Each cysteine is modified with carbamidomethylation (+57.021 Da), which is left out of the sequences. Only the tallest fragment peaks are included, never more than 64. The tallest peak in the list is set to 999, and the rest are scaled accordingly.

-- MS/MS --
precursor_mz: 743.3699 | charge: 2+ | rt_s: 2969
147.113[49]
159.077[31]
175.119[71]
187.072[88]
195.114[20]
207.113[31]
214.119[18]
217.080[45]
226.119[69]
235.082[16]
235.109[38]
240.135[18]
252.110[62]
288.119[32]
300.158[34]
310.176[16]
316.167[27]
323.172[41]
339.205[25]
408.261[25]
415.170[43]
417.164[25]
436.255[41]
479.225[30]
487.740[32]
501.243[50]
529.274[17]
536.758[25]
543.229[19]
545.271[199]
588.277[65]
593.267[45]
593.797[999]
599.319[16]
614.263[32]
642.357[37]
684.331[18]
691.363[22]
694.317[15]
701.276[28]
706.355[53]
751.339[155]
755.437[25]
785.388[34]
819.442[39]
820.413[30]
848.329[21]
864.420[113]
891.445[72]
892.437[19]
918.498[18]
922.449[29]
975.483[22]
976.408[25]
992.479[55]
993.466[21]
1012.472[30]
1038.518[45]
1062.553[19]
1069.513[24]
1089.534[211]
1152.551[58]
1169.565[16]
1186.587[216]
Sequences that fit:
1) DALPPQIYSPNDR - 99%
Matched intensity: 67%
Bonds covered: 9 of 12
From protein: Interleukin-1 receptor accessory protein (Il1rap, Q61730)
Protein positions: 239-251
Neutral mass: 1484.725 Da
Annotated peaks: 175.12 = y1, 501.24 = y4, 588.28 = y5, 751.34 = y6, 864.42 = y7, 992.48 = y8, 1089.53 = y9, 545.27 = y9(2+), 1186.59 = y10, 593.80 = y10(2+), 187.07 = b2, 300.16 = b3, 487.74 = y8-H2O(2+), 536.76 = y9-NH3(2+), 1169.57 = y10-NH3, 159.08 = a2, 195.11 = internal-PP, 226.12 = internal-PQ, 323.17 = internal-PPQ, 339.21 = internal-PQI, 436.26 = internal-LPPQ, 599.32 = internal-PPQIY

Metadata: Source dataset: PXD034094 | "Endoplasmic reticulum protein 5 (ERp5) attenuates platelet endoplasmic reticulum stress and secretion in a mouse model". Sample from Mus musculus. Experimental condition: genotype: wild type; material: platelet releasate; treatment: thrombin 0.5 U/ml; time: 5 min; sex: male. Proteolysis: trypsin. Recorded with HCD fragmentation (instrument: Q Exactive HF).